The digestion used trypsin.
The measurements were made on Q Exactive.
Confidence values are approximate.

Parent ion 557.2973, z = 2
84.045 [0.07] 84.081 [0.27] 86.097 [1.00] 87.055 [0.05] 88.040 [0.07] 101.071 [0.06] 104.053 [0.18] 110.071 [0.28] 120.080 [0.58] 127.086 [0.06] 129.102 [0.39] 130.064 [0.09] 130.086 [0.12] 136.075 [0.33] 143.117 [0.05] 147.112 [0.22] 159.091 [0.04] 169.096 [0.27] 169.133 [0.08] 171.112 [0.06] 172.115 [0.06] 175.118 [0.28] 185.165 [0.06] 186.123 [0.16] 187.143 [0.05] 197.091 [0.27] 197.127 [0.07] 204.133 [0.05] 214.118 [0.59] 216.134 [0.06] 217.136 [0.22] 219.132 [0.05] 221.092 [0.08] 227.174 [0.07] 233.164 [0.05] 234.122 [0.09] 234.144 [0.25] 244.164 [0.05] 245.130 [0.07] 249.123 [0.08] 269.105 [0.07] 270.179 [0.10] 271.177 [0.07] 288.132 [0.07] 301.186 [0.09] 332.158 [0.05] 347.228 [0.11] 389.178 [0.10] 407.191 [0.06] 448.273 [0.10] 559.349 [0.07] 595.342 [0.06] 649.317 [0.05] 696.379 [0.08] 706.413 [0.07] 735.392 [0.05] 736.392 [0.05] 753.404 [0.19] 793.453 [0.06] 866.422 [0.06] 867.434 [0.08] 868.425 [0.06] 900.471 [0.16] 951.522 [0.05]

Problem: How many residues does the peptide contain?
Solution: The peptide has 10 residues.

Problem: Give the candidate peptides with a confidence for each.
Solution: VNFGTFTISK, probability 0.99

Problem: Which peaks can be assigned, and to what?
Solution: 86.097 = imm L/I | 214.118 = b2 | 120.080 = imm F | 129.102 = y1-H2O | 84.081 = imm K-NH3 | 197.091 = b2-NH3 | 234.144 = y2 | 147.112 = y1 | 753.404 = y7 | 900.471 = y8 | 186.123 = a2 | 130.086 = y1-NH3 | 347.228 = y3 | 448.273 = y4 | 696.379 = y6 | 249.123 = internal TF | 595.342 = y5 | 407.191 = internal GTFT | 216.134 = y2-H2O | 87.055 = imm N | 736.392 = y7-NH3 | 735.392 = y7-H2O